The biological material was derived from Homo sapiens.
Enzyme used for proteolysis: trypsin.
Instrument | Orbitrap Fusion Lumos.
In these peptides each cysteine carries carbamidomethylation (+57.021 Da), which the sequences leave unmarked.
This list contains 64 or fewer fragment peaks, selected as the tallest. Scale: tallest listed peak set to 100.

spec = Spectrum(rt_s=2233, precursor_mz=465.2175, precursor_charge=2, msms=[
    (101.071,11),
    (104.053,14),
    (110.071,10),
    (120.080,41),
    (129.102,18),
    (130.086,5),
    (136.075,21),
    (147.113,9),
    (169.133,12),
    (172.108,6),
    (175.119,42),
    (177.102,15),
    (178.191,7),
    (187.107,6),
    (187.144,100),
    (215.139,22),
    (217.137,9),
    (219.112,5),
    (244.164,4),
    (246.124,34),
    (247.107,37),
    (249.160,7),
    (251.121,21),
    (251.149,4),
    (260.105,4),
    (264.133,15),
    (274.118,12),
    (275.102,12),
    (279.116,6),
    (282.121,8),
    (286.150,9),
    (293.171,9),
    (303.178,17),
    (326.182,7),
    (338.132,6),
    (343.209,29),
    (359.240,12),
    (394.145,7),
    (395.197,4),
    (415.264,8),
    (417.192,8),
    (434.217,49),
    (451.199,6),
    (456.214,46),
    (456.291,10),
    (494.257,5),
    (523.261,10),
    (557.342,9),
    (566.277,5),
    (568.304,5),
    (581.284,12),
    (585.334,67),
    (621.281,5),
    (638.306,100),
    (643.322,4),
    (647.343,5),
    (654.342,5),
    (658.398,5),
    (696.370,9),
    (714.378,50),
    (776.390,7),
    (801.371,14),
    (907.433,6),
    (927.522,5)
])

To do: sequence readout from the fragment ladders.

With m/z 465.2175 and charge 2+, the precursor has a neutral mass of 928.420 Da.

From a start of water plus a proton (19.018), the y ions read from the C-terminal end:
y1 175.119: +156.101 = R
y2 303.178: +128.059 = Q
y3 434.217: +131.039 = M
y4 581.284: +147.067 = F
y5 638.306: +57.022 = G
y6 801.371: +163.065 = Y
MH+ minus the last y ion: 128.06 = Q

The matching sequence is QYGFMQR, which has a calculated mass of 928.423 Da.

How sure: very high, 99%
What each peak is: 101.07: a1, 104.05: immonium M, 120.08: immonium F, 136.08: immonium Y, 175.12: y1, 251.12: FM-CO internal, 260.11: MQ internal, 264.13: a2, 274.12: b2-H2O, 275.10: b2-NH3, 279.12: FM internal, 286.15: y2-NH3, 303.18: y2, 417.19: y3-NH3, 434.22: y3, 456.21: precursor-H2O^2+, 581.28: y4, 621.28: y5-NH3, 638.31: y5, 801.37: y6